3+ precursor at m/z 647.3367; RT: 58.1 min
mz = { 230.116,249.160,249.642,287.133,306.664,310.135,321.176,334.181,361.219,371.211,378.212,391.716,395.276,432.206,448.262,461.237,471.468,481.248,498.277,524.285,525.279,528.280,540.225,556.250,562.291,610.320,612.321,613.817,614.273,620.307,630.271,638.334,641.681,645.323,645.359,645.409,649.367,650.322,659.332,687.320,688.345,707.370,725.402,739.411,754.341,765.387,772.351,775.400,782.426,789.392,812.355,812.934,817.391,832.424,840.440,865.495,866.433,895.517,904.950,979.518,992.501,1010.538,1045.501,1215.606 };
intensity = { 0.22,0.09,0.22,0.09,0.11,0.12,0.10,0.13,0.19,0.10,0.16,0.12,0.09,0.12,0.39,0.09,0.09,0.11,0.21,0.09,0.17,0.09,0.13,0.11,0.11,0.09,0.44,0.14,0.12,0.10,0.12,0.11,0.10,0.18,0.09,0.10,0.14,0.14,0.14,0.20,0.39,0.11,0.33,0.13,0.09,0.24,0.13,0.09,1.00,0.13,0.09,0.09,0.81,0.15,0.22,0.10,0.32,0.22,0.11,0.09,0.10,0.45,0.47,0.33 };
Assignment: [+26.0157]-HLTFYELDLGLNHVSR [fair, 80%] or something else [speculative, 20%]
Assigned peaks: y7 = 782.426, b6 = 817.391, b8 = 1045.501, y9 = 1010.538, y5 = 612.321, b5 = 688.345, y8++ = 448.262, y6 = 725.402, b10 = 1215.606, y8 = 895.517, y4++ = 249.642, y4 = 498.277, y3 = 361.219, b4 = 525.279, b3 = 378.212, y14++ = 832.424, a6 = 789.392, y7++ = 391.716, y4-NH3 = 481.248, y5++ = 306.664

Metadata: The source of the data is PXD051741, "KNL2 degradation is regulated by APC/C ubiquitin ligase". The sample was taken from Arabidopsis thaliana. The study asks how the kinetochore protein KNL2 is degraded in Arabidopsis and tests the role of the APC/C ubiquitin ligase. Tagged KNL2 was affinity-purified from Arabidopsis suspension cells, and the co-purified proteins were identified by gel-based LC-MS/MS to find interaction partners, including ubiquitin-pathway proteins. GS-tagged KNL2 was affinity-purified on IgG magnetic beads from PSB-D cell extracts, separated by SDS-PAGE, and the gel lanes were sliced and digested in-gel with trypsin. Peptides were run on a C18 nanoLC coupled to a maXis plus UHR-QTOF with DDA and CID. Conditions of this sample: extract: IgG bead affinity purification, in-gel tryptic digest. Proteins were digested with trypsin. MS/MS acquired on maXis.